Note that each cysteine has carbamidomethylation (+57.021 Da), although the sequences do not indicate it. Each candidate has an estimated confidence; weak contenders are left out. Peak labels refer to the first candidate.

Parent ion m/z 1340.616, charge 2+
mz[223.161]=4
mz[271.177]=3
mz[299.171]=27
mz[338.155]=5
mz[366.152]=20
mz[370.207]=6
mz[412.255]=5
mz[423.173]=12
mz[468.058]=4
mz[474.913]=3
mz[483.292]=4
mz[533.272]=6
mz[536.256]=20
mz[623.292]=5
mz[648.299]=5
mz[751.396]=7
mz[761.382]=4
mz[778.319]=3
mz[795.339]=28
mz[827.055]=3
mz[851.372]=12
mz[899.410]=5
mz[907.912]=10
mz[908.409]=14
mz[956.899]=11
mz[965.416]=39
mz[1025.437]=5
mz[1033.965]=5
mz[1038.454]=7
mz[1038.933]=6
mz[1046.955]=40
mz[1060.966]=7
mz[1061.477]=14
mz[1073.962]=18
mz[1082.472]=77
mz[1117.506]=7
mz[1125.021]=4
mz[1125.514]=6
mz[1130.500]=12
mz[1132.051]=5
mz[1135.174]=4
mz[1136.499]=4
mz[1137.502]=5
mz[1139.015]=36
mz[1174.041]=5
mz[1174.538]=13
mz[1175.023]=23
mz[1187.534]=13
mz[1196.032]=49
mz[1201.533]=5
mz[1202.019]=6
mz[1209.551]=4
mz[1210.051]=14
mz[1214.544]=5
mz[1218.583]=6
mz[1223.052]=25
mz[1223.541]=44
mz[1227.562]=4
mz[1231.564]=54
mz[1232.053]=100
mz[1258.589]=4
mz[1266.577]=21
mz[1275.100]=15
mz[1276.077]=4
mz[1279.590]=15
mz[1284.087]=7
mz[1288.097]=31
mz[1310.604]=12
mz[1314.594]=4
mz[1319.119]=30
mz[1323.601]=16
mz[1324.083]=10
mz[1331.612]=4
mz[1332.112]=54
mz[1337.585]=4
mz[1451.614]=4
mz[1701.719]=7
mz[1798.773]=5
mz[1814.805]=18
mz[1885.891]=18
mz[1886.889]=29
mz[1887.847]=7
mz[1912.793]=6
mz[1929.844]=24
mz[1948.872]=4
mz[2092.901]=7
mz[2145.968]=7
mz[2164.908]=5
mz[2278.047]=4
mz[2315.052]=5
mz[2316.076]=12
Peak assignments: 299.171 int(AIN), 338.155 a(3), 366.152 b(3), 370.207 int(AINA), 412.255 int(INAL), 423.173 b(4), 536.256 b(5), 623.292 b(6), 751.396 y(7), 778.319 b(8)-NH3, 795.339 b(8), 851.372 b(16) 2+, 907.912 b(17) 2+, 908.409 b(17) 2+ isotope, 956.899 b(18)-NH3 2+, 965.416 b(18) 2+, 1038.454 b(19)-NH3 2+, 1046.955 b(19) 2+, 1073.962 b(20)-NH3 2+, 1082.472 b(20) 2+, 1130.500 b(21)-NH3 2+, 1137.502 b(11), 1139.015 b(21) 2+, 1187.534 b(22)-NH3 2+, 1196.032 b(22) 2+, 1223.052 b(23)-NH3 2+, 1231.564 b(23) 2+, 1279.590 b(24)-NH3 2+, 1288.097 b(24) 2+, 1331.612 prec-H2O 2+, 1332.112 prec-NH3 2+, 1337.585 b(13), 1451.614 b(14), 1701.719 b(16), 1814.805 b(17), 1885.891 y(17), 1886.889 y(17) isotope, 1912.793 b(18)-NH3, 1929.844 b(18), 2092.901 b(19), 2315.052 y(22)
Best candidate: [Carbamyl]-ANHGLSGDARDEANSYLDYAINALS
Probability: 65%

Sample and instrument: The sample material stems from Synechocystis sp. PCC 6803 substr. GT-S. Recorded for this sample: treatment: BS3 chemical cross-linking. Digest: trypsin. Tandem mass spectra were obtained on Q Exactive HF.